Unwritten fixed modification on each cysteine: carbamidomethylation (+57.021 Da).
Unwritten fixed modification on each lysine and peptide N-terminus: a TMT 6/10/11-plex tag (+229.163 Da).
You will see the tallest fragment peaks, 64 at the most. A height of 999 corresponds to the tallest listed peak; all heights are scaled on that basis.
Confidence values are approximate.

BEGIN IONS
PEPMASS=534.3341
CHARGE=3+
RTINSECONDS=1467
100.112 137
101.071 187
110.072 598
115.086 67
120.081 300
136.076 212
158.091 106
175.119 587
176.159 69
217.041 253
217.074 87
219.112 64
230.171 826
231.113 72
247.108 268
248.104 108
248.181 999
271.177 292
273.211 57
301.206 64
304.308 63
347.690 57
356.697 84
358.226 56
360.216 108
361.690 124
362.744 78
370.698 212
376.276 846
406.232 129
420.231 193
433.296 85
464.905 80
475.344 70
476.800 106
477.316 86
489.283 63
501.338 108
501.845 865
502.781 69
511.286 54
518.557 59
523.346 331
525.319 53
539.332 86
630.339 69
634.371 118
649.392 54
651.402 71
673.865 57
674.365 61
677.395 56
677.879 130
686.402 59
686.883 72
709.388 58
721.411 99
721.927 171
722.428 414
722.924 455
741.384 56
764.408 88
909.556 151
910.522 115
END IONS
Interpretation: KHIDLCK (confidence 90%)
Monoisotopic mass: 1599.9739 Da; Share of listed intensity explained: 22%; Bond coverage: 4 of 6; Protein match: Trafficking protein particle complex subunit 11 (Trappc11, D3ZHI8); Location: 297-303; Taxon: Rattus norvegicus
Peaks accounted for:
  110.072 immonium H
  230.171 tag ion
  362.744 b2 2+
  376.276 y1
  476.800 b4 2+
  649.392 y3
  764.408 y4

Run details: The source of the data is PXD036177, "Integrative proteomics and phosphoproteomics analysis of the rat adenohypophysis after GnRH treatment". The specimen is from Rattus norvegicus. Protease: trypsin. Instrument: Q Exactive HF; fragmentation: HCD.